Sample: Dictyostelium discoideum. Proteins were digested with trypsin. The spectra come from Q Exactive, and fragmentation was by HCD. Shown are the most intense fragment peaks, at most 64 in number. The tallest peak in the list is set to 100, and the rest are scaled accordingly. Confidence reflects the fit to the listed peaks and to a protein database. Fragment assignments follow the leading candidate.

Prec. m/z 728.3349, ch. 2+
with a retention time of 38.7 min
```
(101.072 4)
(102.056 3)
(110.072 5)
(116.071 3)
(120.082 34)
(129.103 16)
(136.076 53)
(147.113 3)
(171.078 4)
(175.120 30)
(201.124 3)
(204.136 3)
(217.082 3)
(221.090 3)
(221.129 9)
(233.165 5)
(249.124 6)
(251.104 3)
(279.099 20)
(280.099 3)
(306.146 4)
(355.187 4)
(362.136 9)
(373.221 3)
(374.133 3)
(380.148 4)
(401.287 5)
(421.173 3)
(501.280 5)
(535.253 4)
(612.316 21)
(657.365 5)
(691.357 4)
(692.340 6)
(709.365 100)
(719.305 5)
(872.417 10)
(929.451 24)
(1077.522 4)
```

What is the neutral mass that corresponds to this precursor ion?
Take the m/z, subtract 1.00728, multiply what remains by 2, and you get 1454.655 Da.

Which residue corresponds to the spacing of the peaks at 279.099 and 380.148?
The spacing comes out at 101.049. That corresponds to threonine (T), residue mass 101.048.

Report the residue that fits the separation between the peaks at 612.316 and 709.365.
Observed difference: 97.049. Matching residue: proline (P). Residue mass: 97.053.

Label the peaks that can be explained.
y1 +R = 175.120, y5 = 612.316, y6 +P = 709.365, y6++ = 355.187, y8 +GY = 929.451, b2 +YD = 279.099, b3 +T = 380.148, y6-H2O = 691.357, y6-NH3 = 692.340, b3-H2O = 362.136, a2 = 251.104, int DT = 217.082, int TF-CO = 221.129, int TF = 249.124, int TFG = 306.146, int DTFG = 421.173, int PPPQD = 535.253, imm Q = 101.072, imm F = 120.082, imm Y = 136.076

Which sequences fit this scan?
  YDTFGYPPPQDR (prob. 0.99)

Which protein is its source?
RNA-binding region RNP-1 domain-containing protein (DDB_G0279539, B0G128), residues 343 to 354.

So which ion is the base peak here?
m/z 709.365 corresponds to y6, i.e. the last 6 residues (PPPQDR), charge 1+.

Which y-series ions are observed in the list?
y1, y5, y6 and y8.

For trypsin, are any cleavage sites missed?
None were missed.